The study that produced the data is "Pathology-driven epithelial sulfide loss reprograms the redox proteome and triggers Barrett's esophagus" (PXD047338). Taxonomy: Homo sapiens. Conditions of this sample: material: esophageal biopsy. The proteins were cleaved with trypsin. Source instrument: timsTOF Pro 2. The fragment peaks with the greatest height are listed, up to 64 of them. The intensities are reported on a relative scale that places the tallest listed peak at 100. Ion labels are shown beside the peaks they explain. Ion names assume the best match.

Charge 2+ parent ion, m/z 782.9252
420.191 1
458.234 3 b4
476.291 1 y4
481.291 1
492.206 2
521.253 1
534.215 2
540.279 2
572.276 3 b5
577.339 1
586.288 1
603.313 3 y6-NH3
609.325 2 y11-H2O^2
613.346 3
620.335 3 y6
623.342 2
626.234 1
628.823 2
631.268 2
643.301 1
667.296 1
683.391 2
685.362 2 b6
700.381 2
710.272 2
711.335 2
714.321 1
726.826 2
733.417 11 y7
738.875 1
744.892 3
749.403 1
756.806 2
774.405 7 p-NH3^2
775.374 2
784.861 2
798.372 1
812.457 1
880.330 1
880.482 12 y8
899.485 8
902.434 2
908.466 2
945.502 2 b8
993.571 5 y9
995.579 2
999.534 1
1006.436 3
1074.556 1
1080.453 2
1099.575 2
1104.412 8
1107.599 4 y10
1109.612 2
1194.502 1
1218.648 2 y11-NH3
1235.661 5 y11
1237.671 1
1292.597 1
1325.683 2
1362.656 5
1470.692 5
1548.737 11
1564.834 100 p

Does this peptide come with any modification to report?
None.

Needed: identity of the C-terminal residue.
It is arginine (R).

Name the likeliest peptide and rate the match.
SNKQNLFLGSLTSR - firm, 99%

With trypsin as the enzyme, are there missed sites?
1, after K3.

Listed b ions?
b4, b5, b6 and b8.

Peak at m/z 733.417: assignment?
m/z 733.417, ion y7, the last 7 residues (LGSLTSR), charge 1+.